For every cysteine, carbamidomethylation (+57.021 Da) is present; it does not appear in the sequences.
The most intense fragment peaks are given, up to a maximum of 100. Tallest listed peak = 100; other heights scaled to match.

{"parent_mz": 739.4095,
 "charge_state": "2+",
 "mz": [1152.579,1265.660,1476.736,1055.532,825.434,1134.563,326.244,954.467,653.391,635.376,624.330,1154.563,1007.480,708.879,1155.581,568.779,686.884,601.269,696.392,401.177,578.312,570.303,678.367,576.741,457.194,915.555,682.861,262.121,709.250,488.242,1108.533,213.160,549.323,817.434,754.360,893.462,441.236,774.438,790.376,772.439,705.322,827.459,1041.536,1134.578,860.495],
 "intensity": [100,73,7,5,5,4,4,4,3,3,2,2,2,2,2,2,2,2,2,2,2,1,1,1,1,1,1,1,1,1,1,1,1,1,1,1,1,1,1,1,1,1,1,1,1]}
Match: LVLPTEEFTSK(+86.04)K
Probability: 85%
Mods: hydroxyisobutyrylation on K11 | Formula: C68H112N14O22 | Explained intensity: 80% | Cleavages seen: 7 of 11 | Source protein: von Willebrand factor A domain-containing protein 8 (Vwa8, Q8CC88) | Residues: 1204-1215 | Protein's organism: Mus musculus
Peak labels:
b2	213.160
b3	326.244
internal LPTE	441.236
internal PTEE	457.194
y4	549.323
y10-H2O 2+	624.330
b6-H2O	635.376
b6	653.391
y11 2+	682.861
y5	696.392
y6	825.434
y8	1055.532
y9-H2O	1134.563
y9	1152.579
y10	1265.660

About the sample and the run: The sample material stems from Mus musculus. The sample: material: kidney. Proteins were proteolysed with trypsin. The instrument in this experiment was timsTOF Pro. Fragments with a clear isotope pattern were recalculated as singly charged ions.